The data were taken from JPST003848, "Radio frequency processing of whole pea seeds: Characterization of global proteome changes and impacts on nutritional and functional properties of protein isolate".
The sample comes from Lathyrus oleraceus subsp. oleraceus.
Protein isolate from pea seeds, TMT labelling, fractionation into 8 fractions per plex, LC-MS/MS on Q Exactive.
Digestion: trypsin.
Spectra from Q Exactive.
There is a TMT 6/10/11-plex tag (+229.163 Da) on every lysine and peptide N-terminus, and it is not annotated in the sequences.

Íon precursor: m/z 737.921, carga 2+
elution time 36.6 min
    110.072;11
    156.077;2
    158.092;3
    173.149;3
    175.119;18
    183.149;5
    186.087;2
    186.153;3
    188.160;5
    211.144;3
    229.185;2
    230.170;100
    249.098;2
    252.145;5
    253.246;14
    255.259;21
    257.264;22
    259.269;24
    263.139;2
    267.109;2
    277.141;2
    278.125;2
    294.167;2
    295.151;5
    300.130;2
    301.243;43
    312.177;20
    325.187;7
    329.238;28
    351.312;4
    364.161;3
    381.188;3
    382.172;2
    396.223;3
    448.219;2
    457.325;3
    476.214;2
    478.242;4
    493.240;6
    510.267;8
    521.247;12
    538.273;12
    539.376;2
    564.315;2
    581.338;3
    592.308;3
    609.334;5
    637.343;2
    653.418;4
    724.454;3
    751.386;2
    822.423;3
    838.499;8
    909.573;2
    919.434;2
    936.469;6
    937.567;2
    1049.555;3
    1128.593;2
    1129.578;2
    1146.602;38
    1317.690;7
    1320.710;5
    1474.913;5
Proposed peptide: VPLNANVPEHR
How sure: 99%
Mods: only the fixed ones
Molecular formula: C62[13C]4H108N19[15N]O18
Bond coverage: 9 of 10
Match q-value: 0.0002
Protein: Seed biotin-containing protein sbp65 (KIW84_057597, A0A9D4X2N1)
Location: 78-88
Protein's organism: Pisum sativum
Measured neutral mass: 1473.827 Da
Ion assignments:
* 110.072 = Imm-H
* 158.092 = y(1)-NH3
* 175.119 = y(1)
* 183.149 = int. PL-CO
* 186.087 = int. NA
* 211.144 = int. PL
* 230.170 = tag ion
* 249.098 = int. EH-H2O
* 267.109 = int. EH
* 294.167 = y(2)-H2O
* 295.151 = y(2)-NH3
* 300.130 = int. NAN
* 301.243 = a(1)
* 312.177 = y(2)
* 325.187 = int. PLN
* 329.238 = b(1)
* 364.161 = int. PEH
* 396.223 = int. PLNA
* 510.267 = int. PLNAN
* 521.247 = y(4)-NH3
* 538.273 = y(4)
* 539.376 = b(3)
* 609.334 = int. PLNANV
* 637.343 = y(5)
* 653.418 = b(4)
* 724.454 = b(5)
* 751.386 = y(6)
* 822.423 = y(7)
* 838.499 = b(6)
* 909.573 = a(7)
* 919.434 = y(8)-NH3
* 936.469 = y(8)
* 937.567 = b(7)
* 1049.555 = y(9)
* 1128.593 = y(10)-H2O
* 1129.578 = y(10)-NH3
* 1146.602 = y(10)